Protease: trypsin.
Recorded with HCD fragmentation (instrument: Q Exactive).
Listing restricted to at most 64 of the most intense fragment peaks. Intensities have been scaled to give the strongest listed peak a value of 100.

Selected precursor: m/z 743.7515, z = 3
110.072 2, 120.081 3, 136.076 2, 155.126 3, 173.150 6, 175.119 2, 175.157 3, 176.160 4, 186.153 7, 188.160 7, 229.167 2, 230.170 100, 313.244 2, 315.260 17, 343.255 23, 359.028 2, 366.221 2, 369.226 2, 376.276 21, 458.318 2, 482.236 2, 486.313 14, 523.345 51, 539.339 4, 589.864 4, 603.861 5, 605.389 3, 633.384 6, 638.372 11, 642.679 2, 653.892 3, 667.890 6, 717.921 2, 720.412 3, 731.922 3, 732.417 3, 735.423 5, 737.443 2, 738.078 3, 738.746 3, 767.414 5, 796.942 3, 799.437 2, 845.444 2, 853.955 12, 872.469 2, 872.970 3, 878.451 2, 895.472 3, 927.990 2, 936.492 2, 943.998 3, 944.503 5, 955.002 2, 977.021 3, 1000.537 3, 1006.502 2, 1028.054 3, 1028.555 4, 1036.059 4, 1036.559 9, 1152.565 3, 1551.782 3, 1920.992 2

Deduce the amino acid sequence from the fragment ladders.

The neutral mass of the precursor (m/z 743.7515, 3+) is 2228.233 Da.

y series, C-terminal end first, starting from the mass of water plus a proton (19.018):
y1 376.276: +357.258 = K(+229.16)
y2 523.345: +147.069 = F
y3 638.372: +115.027 = D
y4 767.414: +129.042 = E
y5 895.472: +128.058 = Q
y7 1152.565: +257.093 = a gap that fits C(+57.02) + P, or E + Q (order open)
From the end of the y ladder to the whole peptide (MH+): 1076.67 = a gap that this step does not resolve

b ions read from the N-terminal end; the starting point is a proton (1.007):
b1 343.255: +342.248 = L/I with the terminal +229.16
b2 486.313: +143.058 = E(+14.02)
b3 633.384: +147.071 = F
b4 720.412: +87.028 = S

b 720.412 plus y 1152.565 differs from the neutral mass plus two protons by 357.27 = K(+229.16)

Sequence with mass gaps: [TMT6plex]-LE[Methyl]FSK[TMT6plex][gap 257.093]QEDFK[TMT6plex]. L = Leu or Ile.

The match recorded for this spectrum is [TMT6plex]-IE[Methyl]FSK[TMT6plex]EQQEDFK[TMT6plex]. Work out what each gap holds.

EQ accounts for the 257.093 gap (calc. 257.101).
Total: 2228.230 Da calculated, 2228.233 Da from the precursor.

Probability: 90%
Annotation: 120.08 [imm. F], 230.17 [tag ion], 315.26 [a1], 343.26 [b1], 376.28 [y1], 458.32 [a2], 486.31 [b2], 523.35 [y2], 539.34 [b5++], 603.86 [b6++], 605.39 [a3], 633.38 [b3], 638.37 [y3], 667.89 [b7++], 720.41 [b4], 731.92 [b8++], 732.42 [b8++ isotope], 735.42 [E[Methyl]FSK[TMT6plex] internal], 738.08 [p-NH3+++], 767.41 [y4], 845.44 [b10-NH3++], 853.96 [b10++], 872.47 [y10++], 872.97 [y10++ isotope], 878.45 [y5-NH3], 895.47 [y5], 944.00 [y11++], 944.50 [y11++ isotope], 1006.50 [y6-NH3], 1152.57 [y7]